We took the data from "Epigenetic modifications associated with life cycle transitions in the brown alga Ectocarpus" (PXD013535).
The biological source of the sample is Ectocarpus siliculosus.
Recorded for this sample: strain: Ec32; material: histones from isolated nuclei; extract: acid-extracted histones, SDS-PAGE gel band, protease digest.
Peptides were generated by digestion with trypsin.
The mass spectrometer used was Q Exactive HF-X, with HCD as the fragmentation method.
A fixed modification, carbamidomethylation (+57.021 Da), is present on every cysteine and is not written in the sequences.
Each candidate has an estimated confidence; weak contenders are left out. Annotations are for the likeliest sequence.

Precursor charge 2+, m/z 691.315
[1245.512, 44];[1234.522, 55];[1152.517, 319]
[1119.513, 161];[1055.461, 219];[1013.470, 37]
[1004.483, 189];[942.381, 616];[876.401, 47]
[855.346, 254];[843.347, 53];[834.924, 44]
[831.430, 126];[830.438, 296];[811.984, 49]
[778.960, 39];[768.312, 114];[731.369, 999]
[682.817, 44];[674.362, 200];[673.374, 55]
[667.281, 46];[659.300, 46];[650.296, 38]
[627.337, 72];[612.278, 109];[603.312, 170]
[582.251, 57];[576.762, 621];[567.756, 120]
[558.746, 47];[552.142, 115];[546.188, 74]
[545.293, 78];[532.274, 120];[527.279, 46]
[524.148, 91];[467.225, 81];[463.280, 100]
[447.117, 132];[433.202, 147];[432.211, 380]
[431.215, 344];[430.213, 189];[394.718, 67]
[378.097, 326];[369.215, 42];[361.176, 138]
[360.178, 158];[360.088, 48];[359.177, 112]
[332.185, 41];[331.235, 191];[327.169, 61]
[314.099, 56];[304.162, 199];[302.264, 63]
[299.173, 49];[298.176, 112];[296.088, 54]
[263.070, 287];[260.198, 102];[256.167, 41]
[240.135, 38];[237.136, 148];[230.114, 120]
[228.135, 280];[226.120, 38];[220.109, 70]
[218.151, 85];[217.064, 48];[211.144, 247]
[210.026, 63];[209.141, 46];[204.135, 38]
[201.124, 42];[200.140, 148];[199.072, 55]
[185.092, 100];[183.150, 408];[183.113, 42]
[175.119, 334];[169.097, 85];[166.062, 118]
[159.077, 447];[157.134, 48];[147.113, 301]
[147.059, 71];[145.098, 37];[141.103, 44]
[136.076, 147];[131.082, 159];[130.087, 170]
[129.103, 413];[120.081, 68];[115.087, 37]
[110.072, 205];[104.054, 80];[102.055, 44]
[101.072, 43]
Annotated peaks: y1 +R (175.119); y2 +E (304.162); y3 +Y (467.225); y4 +D (582.251); y6 +GE (768.312); y7 +S (855.346); y8 +S (942.381); y9 +L (1055.461); y10 +P (1152.517); y10++ (576.762); y11++ +A (612.278); b2 +SA (159.077); b3 +A (230.114); b4 +P (327.169); b6 +LS (527.279); y10-H2O++ (567.756); a2 (131.082); a4 (299.173); int(AAP) (240.135); int(PLS) (298.176); int(APLS) (369.215); Imm-E (102.055); Imm-Y (136.076)
Ranking:
#1 SAAPLSSGEDYER (99%)
Modified residues: none
Bonds covered: 10 of 12
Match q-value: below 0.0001
From protein: Uncharacterized protein (Esi_0455_0006, D7G1P7)
Position in protein: 301-313
Stretches of unproven order: S1-A2, G8-E9